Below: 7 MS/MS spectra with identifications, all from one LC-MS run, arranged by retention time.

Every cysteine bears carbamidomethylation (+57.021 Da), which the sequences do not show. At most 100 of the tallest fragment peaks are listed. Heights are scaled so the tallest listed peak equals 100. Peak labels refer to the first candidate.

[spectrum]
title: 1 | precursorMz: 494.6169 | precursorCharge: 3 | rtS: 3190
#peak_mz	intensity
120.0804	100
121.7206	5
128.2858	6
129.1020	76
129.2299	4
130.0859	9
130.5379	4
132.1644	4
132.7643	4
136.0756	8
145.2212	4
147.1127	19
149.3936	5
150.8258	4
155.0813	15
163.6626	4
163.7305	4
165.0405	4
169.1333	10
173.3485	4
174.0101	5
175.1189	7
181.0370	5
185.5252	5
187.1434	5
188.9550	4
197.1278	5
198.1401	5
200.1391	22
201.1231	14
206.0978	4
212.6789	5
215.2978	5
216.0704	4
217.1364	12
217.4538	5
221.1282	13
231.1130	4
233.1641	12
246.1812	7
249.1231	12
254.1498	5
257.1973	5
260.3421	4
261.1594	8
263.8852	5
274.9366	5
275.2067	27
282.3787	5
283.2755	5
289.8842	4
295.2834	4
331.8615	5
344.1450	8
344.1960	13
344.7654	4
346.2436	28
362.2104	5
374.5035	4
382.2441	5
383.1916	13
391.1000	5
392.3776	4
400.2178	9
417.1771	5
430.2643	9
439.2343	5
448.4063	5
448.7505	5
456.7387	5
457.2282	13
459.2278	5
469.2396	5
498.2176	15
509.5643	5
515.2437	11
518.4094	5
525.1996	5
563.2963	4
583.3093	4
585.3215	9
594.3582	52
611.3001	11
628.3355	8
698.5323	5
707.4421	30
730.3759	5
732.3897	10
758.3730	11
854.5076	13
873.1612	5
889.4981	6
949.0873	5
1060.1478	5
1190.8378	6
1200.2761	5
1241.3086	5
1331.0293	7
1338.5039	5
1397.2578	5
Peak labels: 147.11 is y1 +K, 275.21 is y2 +K, 346.24 is y3 +A, 594.36 is y5 +TF, 707.44 is y6 +L, 854.51 is y7 +F, 400.22 is b3 +(+43.01)-KVE, 515.24 is b4 +D, 129.10 is y1-H2O, 130.09 is y1-NH3, 257.20 is y2-H2O, 254.15 is b2-NH3, 383.19 is b3-NH3, 498.22 is b4-NH3, 249.12 is b4-H2O 2+, 611.30 is b5-NH3, 758.37 is b6-NH3, 344.15 is int VED, 457.23 is int VEDL, 120.08 is imm. F
Proposed peptide: (+43.01)-KVEDLFLTFAKK
How sure: 99%

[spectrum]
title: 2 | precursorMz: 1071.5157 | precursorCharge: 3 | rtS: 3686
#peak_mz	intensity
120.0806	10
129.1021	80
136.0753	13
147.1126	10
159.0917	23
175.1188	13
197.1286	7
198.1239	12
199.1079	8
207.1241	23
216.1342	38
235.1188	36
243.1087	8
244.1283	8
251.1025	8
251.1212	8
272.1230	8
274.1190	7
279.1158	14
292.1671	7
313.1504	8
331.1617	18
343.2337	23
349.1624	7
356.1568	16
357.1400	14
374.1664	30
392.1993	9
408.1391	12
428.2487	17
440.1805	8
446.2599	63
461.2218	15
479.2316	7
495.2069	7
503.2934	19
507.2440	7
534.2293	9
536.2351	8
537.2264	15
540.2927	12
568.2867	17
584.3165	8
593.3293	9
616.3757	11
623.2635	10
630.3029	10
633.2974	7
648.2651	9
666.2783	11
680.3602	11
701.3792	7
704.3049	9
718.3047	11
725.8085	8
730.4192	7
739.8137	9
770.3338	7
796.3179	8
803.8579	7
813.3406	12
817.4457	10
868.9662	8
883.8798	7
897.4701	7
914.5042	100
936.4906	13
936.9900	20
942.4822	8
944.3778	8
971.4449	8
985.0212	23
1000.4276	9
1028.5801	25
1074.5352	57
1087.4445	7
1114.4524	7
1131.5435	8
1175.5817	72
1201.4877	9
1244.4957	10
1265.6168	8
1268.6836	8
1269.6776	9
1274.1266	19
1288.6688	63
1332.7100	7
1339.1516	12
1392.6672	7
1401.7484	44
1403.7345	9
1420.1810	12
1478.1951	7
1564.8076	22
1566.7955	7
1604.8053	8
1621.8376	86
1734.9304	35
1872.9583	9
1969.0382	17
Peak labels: 175.12 is y1 +R, 503.29 is y5, 616.38 is y6 +L, 730.42 is y7 +N, 817.45 is y8 +S, 914.50 is y9 +P, 1074.54 is y10 +C, 1175.58 is y11 +T, 1288.67 is y12 +L, 1401.75 is y13 +I, 701.38 is y13 2+, 1564.81 is y14 +Y, 1621.84 is y15 +G, 1734.93 is y16 +L, 936.49 is y17 2+ +H, 1969.04 is y18 +P, 985.02 is y18 2+, 1274.13 is y22 2+, 1420.18 is y24 2+ +YE, 374.17 is b3 +(+43.01)-SKD, 537.23 is b4 +Y, 666.28 is b5 +E, 813.34 is b6 +F, 944.38 is b7 +M, 1244.50 is b9 +WN, 739.81 is b11 2+ +PH, 897.47 is y9-NH3, 1604.81 is y15-NH3, 1265.62 is y22-NH3 2+, 356.16 is b3-H2O, 357.14 is b3-NH3, 648.27 is b5-H2O, 796.32 is b6-NH3, 207.12 is int PH-CO, 216.13 is int KD-CO, 235.12 is int PH, 244.13 is int KD, 251.12 is int FM-CO, 279.12 is int FM, 349.16 is int NPH, 408.14 is int DYE, 440.18 is int YEF, 536.24 is int KDYE, 568.29 is int PHLGY, 120.08 is imm. F, 136.08 is imm. Y, 159.09 is imm. W, 936.99 is y17 2+ isotope
Proposed peptide: (+43.01)-SKDYEFMWNPHLGYILTCPSNLGTGLR
How sure: 98%

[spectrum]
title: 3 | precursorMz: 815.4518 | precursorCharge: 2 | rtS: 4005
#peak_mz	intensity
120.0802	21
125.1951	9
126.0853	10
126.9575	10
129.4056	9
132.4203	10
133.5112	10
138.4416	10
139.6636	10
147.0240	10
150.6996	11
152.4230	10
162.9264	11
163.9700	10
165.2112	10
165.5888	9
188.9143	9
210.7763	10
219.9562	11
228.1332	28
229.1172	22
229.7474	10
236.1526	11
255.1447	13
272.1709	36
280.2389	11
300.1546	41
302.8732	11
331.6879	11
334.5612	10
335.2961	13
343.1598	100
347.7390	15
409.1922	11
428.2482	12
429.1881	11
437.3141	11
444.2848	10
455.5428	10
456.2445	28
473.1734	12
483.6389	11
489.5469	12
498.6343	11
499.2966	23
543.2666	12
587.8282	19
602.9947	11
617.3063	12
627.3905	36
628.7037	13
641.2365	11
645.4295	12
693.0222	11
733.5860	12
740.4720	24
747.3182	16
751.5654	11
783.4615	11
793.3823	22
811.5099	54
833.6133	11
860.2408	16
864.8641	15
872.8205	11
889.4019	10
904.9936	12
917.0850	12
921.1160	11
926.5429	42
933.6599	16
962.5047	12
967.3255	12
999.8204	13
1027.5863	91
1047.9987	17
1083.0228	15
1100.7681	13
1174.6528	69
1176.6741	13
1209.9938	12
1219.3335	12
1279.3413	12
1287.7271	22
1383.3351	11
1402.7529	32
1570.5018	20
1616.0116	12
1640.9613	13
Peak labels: 272.17 is y2 +PR, 499.30 is y4 +LN, 627.39 is y5 +K, 740.47 is y6 +I, 811.51 is y7 +A, 926.54 is y8 +D, 1027.59 is y9 +T, 1174.65 is y10 +F, 587.83 is y10 2+, 1287.73 is y11 +L, 1402.75 is y12 +D, 228.13 is b2 +(+43.01)-AI, 343.16 is b3 +D, 456.24 is b4 +L, 255.14 is y2-NH3, 428.25 is a4, 229.12 is int ID, 300.15 is int DAI, 120.08 is imm. F
Proposed peptide: (+43.01)-AIDLFTDAIKLNPR
How sure: 99%

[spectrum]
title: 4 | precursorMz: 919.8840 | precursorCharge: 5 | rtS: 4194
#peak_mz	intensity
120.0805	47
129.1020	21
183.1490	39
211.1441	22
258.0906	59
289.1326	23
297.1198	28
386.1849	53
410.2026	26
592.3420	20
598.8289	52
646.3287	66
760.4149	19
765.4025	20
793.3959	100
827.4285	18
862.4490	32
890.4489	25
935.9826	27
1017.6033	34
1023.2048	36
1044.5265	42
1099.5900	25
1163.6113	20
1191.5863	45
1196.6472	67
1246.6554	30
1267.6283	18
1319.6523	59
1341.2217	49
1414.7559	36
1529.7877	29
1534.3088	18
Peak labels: 760.41 is y6, 1099.59 is y9 +PLE, 1196.65 is y10 +P, 598.83 is y10 2+, 1414.76 is y12 +AF, 1341.22 is y23 2+, 297.12 is b3 +(-17.03)-QAN, 410.20 is b4 +L, 646.33 is b6 +VH, 793.40 is b7 +F, 890.45 is b8 +P, 1044.53 is b10 +PG, 1191.59 is b11 +F, 1319.65 is b12 +Q, 1529.79 is b14 +PI, 765.40 is b14 2+, 1267.63 is b22 2+, 129.10 is y1-H2O, 183.15 is int PI-CO, 211.14 is int PI, 258.09 is int PC, 289.13 is int CK, 386.18 is int PCK, 120.08 is imm. F
Proposed peptide: (-17.03)-QANLVHFPPGFQPIPCKPLFFDLALNHVAFPPLEDKLEQK
How sure: 90%

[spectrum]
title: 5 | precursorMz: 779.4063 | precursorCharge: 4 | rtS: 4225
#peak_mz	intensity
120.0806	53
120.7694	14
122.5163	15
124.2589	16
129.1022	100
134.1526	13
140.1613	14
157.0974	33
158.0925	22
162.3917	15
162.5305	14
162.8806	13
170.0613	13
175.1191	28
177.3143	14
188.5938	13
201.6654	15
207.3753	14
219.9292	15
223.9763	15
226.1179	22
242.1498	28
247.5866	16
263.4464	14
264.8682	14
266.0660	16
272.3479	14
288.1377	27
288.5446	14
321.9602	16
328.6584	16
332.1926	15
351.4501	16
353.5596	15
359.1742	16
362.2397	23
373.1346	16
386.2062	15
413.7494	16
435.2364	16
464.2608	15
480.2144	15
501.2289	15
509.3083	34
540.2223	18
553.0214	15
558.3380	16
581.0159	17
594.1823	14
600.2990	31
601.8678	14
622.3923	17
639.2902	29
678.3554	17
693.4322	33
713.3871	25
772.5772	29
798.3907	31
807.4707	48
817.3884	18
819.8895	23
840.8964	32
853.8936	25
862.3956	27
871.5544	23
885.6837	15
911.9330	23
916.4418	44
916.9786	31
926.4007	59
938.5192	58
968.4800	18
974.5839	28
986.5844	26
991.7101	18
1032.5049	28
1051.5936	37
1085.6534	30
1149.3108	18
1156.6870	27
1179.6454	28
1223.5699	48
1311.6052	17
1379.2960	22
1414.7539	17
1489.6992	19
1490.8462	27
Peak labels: 362.24 is y3 +SKK, 509.31 is y4 +F, 622.39 is y5 +I, 693.43 is y6 +A, 807.47 is y7 +N, 938.52 is y8 +M, 1051.59 is y9 +L, 1179.65 is y10 +Q, 157.10 is b1 +(+43.01)-L, 288.14 is b2 +M, 540.22 is b4 +DH, 639.29 is b5 +V, 926.40 is b8 +GTE, 1223.57 is b11 +PSI, 862.40 is b15 2+, 911.93 is b16 2+ +V, 968.48 is b17 2+ +I, 1032.50 is b18 2+ +Q, 853.89 is b15-NH3 2+, 129.10 is a1, 359.17 is int LMN, 373.13 is int EDQ, 501.23 is int KEDQ, 120.08 is imm. F
Proposed peptide: (+43.01)-LMDHVGTEPSIKEDQVIQLMNAIFSKK
How sure: 99%

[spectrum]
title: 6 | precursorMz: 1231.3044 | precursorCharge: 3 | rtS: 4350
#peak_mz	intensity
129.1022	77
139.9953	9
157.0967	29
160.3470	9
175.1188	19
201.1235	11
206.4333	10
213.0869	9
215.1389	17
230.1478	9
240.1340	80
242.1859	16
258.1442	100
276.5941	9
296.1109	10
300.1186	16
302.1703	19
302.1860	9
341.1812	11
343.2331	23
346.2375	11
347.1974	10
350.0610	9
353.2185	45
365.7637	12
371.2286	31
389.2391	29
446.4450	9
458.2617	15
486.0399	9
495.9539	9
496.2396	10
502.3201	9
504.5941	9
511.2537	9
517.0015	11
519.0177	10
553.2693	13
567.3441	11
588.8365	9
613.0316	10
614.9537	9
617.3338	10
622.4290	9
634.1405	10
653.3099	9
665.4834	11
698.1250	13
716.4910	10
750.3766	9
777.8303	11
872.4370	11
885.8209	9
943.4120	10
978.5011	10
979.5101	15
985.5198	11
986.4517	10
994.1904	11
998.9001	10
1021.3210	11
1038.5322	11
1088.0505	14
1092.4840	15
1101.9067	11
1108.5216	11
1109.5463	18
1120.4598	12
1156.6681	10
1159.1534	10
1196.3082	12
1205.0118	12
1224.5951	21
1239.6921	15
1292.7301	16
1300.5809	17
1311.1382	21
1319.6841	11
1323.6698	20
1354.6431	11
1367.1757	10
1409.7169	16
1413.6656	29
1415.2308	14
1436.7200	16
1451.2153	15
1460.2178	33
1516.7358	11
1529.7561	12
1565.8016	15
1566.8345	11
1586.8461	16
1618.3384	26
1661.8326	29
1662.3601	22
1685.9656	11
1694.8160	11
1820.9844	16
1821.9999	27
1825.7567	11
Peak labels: 175.12 is y1 +R, 553.27 is y4 +QSY, 1109.55 is y9, 1224.60 is y10 +N(+0.98), 1323.67 is y11 +V, 1436.72 is y12 +L, 1565.80 is y13 +E, 1694.82 is y14 +E, 1460.22 is y25 2+, 1516.74 is y26 2+ +L, 201.12 is b2 +LS, 258.14 is b3 +G, 371.23 is b4 +L, 985.52 is b10, 978.50 is y8-NH3, 1451.22 is y25-H2O 2+, 240.13 is b3-H2O, 353.22 is b4-H2O, 230.15 is a3, 343.23 is a4, 302.17 is int LTS
Proposed peptide: LSGLTSTLPDTVLSHLFSQEELVN(+0.98)NTELVQSYR
How sure: 85%

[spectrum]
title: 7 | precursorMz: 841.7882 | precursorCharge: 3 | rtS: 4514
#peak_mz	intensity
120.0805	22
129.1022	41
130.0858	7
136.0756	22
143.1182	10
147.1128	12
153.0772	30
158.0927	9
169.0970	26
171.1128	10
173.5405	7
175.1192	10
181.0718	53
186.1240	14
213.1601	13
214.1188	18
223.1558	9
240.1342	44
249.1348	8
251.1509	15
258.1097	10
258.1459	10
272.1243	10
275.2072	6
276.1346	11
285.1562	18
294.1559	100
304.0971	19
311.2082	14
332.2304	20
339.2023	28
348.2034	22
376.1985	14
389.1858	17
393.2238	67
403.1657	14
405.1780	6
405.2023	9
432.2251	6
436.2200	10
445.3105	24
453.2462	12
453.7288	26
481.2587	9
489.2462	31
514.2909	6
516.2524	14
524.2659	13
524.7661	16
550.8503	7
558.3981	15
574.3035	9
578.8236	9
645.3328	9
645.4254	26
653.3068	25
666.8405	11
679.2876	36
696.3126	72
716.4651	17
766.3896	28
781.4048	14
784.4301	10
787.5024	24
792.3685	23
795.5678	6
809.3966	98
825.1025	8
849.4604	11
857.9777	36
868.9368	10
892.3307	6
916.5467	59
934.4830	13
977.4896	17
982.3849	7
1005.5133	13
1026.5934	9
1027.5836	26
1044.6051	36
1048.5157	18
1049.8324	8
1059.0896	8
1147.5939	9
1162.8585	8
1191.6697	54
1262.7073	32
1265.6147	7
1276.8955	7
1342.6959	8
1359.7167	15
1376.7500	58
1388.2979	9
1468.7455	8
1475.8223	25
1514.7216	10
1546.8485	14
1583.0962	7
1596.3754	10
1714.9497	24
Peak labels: 147.11 is y1 +K, 275.21 is y2 +K, 332.23 is y3 +G, 445.31 is y4 +L, 558.40 is y5 +L, 645.43 is y6 +S, 716.47 is y7 +A, 787.50 is y8 +A, 916.55 is y9 +E, 1044.61 is y10 +Q, 1191.67 is y11 +F, 1262.71 is y12 +A, 1376.75 is y13 +N, 1475.82 is y14 +V, 1546.85 is y15 +A, 1714.95 is y17 +PA, 857.98 is y17 2+, 181.07 is b1 +(+43.01)-H, 294.16 is b2 +L, 393.22 is b3 +V, 524.27 is b4 +M, 696.31 is b6 +GD, 809.40 is b7 +I, 405.20 is b7 2+, 453.73 is b8 2+ +P, 977.49 is b9 +A, 489.25 is b9 2+, 1048.52 is b10 +A, 524.77 is b10 2+, 1147.59 is b11 +V, 574.30 is b11 2+, 666.84 is b13 2+ +NA, 129.10 is y1-H2O, 130.09 is y1-NH3, 1026.59 is y10-H2O, 1027.58 is y10-NH3, 514.29 is y10-NH3 2+, 1359.72 is y13-NH3, 849.46 is y17-NH3 2+, 153.08 is a1, 781.40 is a7, 143.12 is int AV-CO, 169.10 is int PA, 171.11 is int AV, 186.12 is int GK, 213.16 is int LV, 214.12 is int VN, 240.13 is int PAA, 258.11 is int QE, 272.12 is int EAA, 276.13 is int FQ, 285.16 is int AVN, 304.10 is int MGD, 339.20 is int PAAV, 403.17 is int VMGD, 405.18 is int FQE, 432.23 is int VNAF, 453.25 is int PAAVN, 120.08 is imm. F
Proposed peptide: (+43.01)-HLVMGDIPAAVNAFQEAASLLGKK
How sure: 99%

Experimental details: Material from Homo sapiens was analysed. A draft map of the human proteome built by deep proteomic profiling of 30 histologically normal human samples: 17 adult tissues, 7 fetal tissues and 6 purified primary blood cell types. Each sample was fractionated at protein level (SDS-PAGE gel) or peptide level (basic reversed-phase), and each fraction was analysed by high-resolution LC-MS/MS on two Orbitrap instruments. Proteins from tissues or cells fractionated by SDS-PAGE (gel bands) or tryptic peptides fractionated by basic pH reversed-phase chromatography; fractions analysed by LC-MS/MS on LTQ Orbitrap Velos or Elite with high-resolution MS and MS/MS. Sample details: clinical group: histologically normal; time: fetal; material: testis; extract: basic reversed-phase peptide fractionation; method: basic reversed-phase fractionation, LTQ Orbitrap Elite; fraction: 02. Digested with trypsin. Which fragmentation method? HCD.